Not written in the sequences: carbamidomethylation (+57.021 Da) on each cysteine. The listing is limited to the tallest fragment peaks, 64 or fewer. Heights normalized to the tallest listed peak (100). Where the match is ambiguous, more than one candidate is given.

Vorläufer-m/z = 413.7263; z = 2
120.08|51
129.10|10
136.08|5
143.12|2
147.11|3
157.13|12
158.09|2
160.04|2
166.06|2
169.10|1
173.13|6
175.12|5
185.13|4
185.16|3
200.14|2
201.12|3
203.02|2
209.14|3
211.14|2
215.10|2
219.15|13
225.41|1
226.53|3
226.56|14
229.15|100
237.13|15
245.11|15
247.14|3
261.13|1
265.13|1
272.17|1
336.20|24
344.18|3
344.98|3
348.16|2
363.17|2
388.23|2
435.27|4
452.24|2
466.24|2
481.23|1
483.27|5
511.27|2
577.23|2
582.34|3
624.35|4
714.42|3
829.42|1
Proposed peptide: FVVHVPE
Certainty: tentative, 50%
Precursor neutral mass: 825.438 Da
What each peak is: 245.11 (y2) | 344.18 (y3) | 481.23 (y4) | 247.14 (b2) | 483.27 (b4) | 582.34 (b5) | 219.15 (a2) | 336.20 (VVH internal) | 435.27 (VVHV internal) | 120.08 (F immonium)

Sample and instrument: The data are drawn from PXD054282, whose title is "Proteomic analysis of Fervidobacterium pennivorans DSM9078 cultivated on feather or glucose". Material from Fervidobacterium pennivorans DSM 9078 was analysed. Sample details: strain: DSM 9078; genome: CP003260. Digest: trypsin. What were the spectra measured on? Orbitrap Exploris 480.